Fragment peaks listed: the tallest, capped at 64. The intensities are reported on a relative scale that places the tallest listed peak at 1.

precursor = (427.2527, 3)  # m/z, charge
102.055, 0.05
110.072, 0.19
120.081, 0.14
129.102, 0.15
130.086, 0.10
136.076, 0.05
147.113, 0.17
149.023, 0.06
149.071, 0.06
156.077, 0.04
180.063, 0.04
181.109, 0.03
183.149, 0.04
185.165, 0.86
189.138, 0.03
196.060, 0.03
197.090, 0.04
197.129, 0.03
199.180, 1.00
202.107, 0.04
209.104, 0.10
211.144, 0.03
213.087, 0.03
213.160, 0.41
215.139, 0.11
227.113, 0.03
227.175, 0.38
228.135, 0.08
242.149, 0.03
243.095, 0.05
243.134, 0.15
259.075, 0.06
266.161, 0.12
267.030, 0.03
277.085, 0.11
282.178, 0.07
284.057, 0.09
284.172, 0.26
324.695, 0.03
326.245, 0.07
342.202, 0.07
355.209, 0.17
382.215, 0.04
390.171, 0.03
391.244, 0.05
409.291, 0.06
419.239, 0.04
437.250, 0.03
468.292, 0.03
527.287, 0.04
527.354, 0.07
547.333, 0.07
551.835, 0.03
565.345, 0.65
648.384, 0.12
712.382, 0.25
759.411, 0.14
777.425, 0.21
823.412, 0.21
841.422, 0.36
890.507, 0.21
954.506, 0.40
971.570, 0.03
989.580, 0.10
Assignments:
199.18 a2
185.17 int LV-CO
565.35 y5
213.16 int LV
954.51 y8
227.18 b2
841.42 y7
284.17 y2
712.38 y6
777.43 y7-CH4SO
890.51 y8-CH4SO
823.41 y7-H2O
110.07 immonium H
355.21 y3
147.11 y1
129.10 y1-H2O
243.13 int LE
648.38 y6-CH4SO
266.16 y2-H2O
215.14 int LE-CO
277.09 int EM(+15.99)
130.09 y1-NH3
989.58 y9-CH4SO
209.10 int AH
326.25 b3
342.20 int VLE
259.08 int EM(+15.99)-H2O
102.06 immonium E
183.15 int PL-CO
419.24 int PLAH
527.29 y9 2+
468.29 y4
181.11 int AH-CO
211.14 int PL
390.17 int LEM(+15.99)
Rank 1: LLVLEM(+15.99)PLAHK
Confidence: 99%
Elemental formula: C59H102N14O15S | Mass error: -0.6 ppm | Explained intensity: 83% | Backbone bonds with an ion: 9 of 10 | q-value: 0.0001 | Organism: Danio rerio | Precursor neutral mass: 1278.736 Da | Stretches of unproven order: none

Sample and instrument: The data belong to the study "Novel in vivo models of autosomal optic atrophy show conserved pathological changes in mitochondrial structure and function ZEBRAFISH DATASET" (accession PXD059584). Derived from Danio rerio. The sample: material: larval heads. Digestion enzyme: trypsin. Recorded on Q Exactive. These are deconvoluted peaks, so an ion of higher charge, the precursor included, can appear at its 1+ m/z.